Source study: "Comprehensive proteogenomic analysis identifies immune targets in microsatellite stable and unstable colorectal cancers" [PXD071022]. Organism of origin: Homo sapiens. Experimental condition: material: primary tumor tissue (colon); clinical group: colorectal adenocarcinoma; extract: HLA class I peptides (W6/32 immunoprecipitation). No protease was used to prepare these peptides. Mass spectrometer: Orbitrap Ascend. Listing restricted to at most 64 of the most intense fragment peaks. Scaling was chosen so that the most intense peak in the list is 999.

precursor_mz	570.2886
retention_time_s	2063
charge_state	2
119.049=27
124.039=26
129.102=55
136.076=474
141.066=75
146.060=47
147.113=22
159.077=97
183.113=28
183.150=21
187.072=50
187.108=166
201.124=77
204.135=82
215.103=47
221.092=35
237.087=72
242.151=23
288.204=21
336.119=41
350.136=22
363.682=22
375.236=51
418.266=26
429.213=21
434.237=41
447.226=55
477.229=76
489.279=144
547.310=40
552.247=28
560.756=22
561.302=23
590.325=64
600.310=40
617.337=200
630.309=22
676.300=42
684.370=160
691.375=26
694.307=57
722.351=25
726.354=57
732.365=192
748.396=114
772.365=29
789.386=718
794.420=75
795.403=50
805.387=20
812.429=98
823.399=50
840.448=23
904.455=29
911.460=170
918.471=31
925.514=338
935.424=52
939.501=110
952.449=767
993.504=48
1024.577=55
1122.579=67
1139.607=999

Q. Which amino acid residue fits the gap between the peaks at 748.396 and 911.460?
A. The gap is 163.064, which matches tyrosine (Y), residue mass 163.063.

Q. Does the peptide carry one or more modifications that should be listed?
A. No, there is none to report.

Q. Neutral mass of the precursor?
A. 1138.563 Da, calculated as (m/z − 1.00728) × 2.

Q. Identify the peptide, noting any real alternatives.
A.
* EVYGTGVASTR (high)

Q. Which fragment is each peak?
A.
434.237  y4
590.325  y6
691.375  y7
748.396  y8
911.460  y9
447.226  y9-H2O++
993.504  y10-NH3
201.124  a2
136.076  Y immonium
Likely also present: DVIQHETIGK, charge 2, m/z 570.31; its peaks: y1 147.113, y2 204.135, b2 215.103, y4 418.266, y5 547.310, y6 684.370, b6 722.351, y7 812.429, b7 823.399, y8 925.514, y9 1024.577